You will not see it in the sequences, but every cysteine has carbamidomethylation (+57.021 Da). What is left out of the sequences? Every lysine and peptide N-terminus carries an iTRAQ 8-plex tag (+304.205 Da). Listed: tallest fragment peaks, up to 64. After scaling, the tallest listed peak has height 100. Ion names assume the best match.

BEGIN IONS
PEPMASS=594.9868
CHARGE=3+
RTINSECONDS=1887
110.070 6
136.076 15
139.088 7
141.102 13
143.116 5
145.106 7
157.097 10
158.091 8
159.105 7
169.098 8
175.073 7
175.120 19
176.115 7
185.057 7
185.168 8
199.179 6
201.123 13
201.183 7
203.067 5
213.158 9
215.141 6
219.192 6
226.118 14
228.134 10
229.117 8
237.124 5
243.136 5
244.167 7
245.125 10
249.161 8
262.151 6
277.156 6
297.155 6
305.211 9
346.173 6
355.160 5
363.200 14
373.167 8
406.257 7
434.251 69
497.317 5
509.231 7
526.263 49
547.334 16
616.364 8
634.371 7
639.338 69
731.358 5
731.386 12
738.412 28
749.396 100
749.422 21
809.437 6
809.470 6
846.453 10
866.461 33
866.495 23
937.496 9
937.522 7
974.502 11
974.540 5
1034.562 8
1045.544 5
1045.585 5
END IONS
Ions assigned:
immonium Y 136.076
int(PA-28) 141.102
y1-17 158.091
int(PA) 169.098
y1 175.120
int(LS) 201.123
int(SD) 203.067
int(VI) 213.158
int(PAG) 226.118
int(GAV) 228.134
y2-17 245.125
int(IY-28) 249.161
y2 262.151
int(IY) 277.156
int(PAGA) 297.155
cleaved tag 305.211
y3-17 346.173
y3 363.200
a1 406.257
b1 434.251
y4-17 509.231
y4 526.263
b2 547.334
b3-18 616.364
b3 634.371
y5 639.338
b4-18 731.386
y6 738.412
b4 749.396
y7 809.437
b5 846.453
y8 866.461
y9 937.522
b7 974.502
y10 1034.562
b8 1045.544
Putative IDs:
  ELSDPAGAVIYTSR [99%]
Modified residues: only the fixed ones
Molecular formula: C71[13C]7H127N20[15N]O26
Calculated mass: 1781.9466 Da
Error: -4.5 ppm
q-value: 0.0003
Protein: phosphoribosylformylglycinamidine synthase (PFAS, A0ABI8AJN8)
Location: 528-541
Protein's organism: Felis catus
Order taken from the database: none

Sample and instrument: The sample was prepared from Felis catus. Experimental condition: time: 7 days post-infection. Protease for the digest: trypsin. Data were collected on TripleTOF 5600.